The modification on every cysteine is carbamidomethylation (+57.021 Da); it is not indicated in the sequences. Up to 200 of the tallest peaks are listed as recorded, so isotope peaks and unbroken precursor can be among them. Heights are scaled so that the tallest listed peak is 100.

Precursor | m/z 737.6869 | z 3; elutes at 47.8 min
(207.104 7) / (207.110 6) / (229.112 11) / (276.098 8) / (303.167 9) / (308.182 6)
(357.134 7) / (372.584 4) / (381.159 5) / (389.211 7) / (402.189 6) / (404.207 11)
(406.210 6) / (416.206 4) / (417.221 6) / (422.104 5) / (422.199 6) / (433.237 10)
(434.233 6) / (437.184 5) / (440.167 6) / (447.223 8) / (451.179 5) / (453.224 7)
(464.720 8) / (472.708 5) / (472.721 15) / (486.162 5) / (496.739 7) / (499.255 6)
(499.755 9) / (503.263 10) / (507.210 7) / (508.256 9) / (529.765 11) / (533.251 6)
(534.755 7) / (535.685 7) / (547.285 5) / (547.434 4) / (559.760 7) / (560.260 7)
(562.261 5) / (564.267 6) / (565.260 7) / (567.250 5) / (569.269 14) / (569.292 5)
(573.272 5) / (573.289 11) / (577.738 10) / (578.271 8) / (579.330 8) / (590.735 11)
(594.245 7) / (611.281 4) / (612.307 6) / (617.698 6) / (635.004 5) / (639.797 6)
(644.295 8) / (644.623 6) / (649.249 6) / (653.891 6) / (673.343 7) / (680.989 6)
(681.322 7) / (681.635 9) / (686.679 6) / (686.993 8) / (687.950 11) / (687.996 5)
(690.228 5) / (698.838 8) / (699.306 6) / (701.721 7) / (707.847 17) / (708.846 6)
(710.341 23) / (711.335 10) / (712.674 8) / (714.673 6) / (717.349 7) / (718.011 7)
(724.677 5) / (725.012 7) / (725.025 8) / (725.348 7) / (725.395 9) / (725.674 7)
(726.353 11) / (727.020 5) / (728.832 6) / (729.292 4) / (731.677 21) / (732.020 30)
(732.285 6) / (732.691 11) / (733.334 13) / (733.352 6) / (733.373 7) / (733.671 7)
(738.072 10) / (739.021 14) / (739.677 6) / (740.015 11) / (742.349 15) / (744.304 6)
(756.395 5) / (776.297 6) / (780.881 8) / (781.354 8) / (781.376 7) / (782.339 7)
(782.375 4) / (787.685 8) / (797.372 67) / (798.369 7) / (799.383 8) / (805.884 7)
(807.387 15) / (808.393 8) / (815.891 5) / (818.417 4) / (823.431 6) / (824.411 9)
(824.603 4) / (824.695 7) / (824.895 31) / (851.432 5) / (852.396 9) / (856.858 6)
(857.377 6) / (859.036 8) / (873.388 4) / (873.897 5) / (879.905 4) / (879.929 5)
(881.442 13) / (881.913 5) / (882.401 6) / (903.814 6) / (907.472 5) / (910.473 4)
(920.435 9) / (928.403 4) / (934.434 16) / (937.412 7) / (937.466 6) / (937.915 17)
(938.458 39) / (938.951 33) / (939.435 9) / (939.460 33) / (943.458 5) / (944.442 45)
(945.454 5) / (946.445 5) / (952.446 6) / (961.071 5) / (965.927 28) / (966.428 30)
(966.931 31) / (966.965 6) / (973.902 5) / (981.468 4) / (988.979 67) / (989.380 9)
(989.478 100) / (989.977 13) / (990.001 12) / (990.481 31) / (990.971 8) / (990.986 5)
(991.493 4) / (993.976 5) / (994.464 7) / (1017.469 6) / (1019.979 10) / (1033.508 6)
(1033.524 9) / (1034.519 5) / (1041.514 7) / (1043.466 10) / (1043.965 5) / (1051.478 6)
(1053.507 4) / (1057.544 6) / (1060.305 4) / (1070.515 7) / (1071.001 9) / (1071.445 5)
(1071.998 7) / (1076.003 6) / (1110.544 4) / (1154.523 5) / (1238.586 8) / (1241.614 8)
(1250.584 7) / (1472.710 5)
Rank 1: AYTDLSRPYSLFSYNTQGK, probability 99%
PTMs: none
Monoisotopic mass: 2210.0644 Da
Bond coverage: 13 of 18
Order taken from the database: P8-S10, T16-K19
Peak labels: 989.478 y17++ M+1, 988.979 y17++, 797.372 y7, 944.442 y8, 938.458 y16++, 939.460 y16++ M+2, 938.951 y16++ M+1, 990.481 y17++ M+3, 732.020 precursor-NH3+++, 710.341 y6, 731.677 precursor-H2O+++, 707.847 b12++, 742.349 b13-H2O++, 472.721 y8++, 807.387 b7, 569.269 b10-NH3++, 989.977 y17++ M+2, 404.207 b7++, 433.237 y4, 824.411 y14++, 808.393 b7 M+1, 780.881 y13++, 698.838 b12-H2O++, 781.376 y13++ M+1, 798.369 y7 M+1, 1070.515 y18++, 1250.584 b11-NH3, 207.110 a2, 417.221 int. RPY, 564.267 b5, 815.891 y14-NH3++, 451.179 b4, 1154.523 b10, 547.285 y5, 416.206 y4-NH3

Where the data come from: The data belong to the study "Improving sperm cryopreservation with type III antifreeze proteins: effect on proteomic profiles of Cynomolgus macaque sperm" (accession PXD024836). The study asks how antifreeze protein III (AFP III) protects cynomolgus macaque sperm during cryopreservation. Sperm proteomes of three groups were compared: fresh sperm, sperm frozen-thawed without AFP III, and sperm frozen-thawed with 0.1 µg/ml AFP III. Sample details: organism: Macaca fascicularis; material: sperm. Peptides were generated by digestion with trypsin. Instrument for these spectra: timsTOF Pro.